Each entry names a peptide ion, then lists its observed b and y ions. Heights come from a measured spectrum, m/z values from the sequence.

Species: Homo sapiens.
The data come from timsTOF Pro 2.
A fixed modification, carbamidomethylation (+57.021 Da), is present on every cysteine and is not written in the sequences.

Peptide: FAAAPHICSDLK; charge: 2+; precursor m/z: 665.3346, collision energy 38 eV
219.113 52 "b2+"
260.197 100 "y2+"
290.150 25 "b3+"
361.187 83 "b4+"
622.286 55 "y5+"
708.383 71 "b7+"
735.371 53 "y6+"
872.429 33 "y7+"
969.482 71 "y8+"
1040.519 60 "y9+"
1070.472 33 "b10+"
1111.556 34 "y10+"

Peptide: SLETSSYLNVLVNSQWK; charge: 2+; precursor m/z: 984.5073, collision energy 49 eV
548.283 53 "y4+"
662.326 81 "y5+"
761.394 40 "y6+"
768.341 73 "b7+"
874.478 64 "y7+"
973.547 51 "y8+"
1087.589 100 "y9+"
1094.536 56 "b10+"
1200.674 44 "y10+"
1363.737 75 "y11+"
1537.801 55 "y13+"

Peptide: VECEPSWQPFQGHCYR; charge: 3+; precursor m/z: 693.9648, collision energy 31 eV
346.650 64 "y5++"
389.149 48 "b3+"
498.213 28 "y3+"
518.192 58 "b4+"
532.740 75 "y8++"
689.809 59 "y10++"
692.293 34 "y5+"
702.276 18 "b6+"
733.325 60 "y11++"
781.852 100 "y12++"
820.352 43 "y6+"
926.388 52 "y14++"
990.909 41 "y15++"
1016.414 39 "b8+"
1064.473 38 "y8+"
1192.532 29 "y9+"
1378.611 31 "y10+"

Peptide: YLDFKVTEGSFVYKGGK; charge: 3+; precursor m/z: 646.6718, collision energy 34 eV
261.156 64 "y3+"
389.251 57 "y4+"
392.182 51 "b3+"
399.729 67 "y7++"
443.245 52 "y8++"
471.756 97 "y9++"
527.266 45 "b9++"
536.277 75 "y10++"
539.250 55 "b4+"
552.314 28 "y5+"
570.782 58 "b10++"
636.335 88 "y12++"
651.382 44 "y6+"
700.383 28 "y13++"
766.413 43 "b6+"
773.917 41 "y14++"
798.451 52 "y7+"
831.430 100 "y15++"
867.461 28 "b7+"
885.483 40 "y8+"
887.972 40 "y16++"
896.451 46 "b16++"
942.504 51 "y9+"
996.504 30 "b8+"
1053.525 66 "b9+"
1071.547 42 "y10+"
1140.557 42 "b10+"
1172.595 28 "y11+"
1271.663 35 "y12+"
1287.626 35 "b11+"
1549.757 54 "b13+"

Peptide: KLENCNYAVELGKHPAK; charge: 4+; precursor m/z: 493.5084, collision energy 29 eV
315.203 55 "y3+"
380.176 67 "b6++"
489.790 100 "y9++"
525.309 78 "y10++"
580.357 62 "y5+"
611.282 92 "b10++"
637.378 42 "y6+"
645.302 54 "b5+"
750.462 47 "y7+"
759.345 34 "b6+"
879.505 35 "y8+"
922.409 32 "b7+"
993.446 46 "b8+"
1049.610 41 "y10+"